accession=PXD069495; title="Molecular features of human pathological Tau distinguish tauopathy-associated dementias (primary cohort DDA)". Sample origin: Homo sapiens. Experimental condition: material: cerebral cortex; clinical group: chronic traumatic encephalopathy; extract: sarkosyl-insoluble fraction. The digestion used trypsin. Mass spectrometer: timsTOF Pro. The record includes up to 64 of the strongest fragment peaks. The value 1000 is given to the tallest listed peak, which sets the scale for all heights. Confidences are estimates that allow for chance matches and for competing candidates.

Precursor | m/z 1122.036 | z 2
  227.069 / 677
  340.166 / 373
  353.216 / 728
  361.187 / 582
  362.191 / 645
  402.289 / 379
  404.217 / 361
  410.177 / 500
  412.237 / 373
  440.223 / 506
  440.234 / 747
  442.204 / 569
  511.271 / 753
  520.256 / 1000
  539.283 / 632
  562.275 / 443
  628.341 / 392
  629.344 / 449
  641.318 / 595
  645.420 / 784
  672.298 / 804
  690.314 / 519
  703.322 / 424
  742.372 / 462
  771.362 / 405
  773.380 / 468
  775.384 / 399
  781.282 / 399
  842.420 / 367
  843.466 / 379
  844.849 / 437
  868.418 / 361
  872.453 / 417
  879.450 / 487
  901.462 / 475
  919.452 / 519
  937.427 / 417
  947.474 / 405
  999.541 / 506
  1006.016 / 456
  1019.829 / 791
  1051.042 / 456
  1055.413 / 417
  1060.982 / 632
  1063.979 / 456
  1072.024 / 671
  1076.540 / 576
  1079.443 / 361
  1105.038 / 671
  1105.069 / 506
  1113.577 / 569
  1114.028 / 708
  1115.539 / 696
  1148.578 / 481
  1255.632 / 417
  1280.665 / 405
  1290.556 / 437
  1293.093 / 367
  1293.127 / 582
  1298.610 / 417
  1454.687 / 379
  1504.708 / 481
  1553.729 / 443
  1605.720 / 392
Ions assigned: y12 (1504.708) | b4 (440.234) | b5 (511.271) | b8 (868.418) | a4 (412.237)
Top candidate: PWGVAEVENGEHC[Propionamide]DFTILR
Confidence: tentative
Observed mass: 2242.057 Da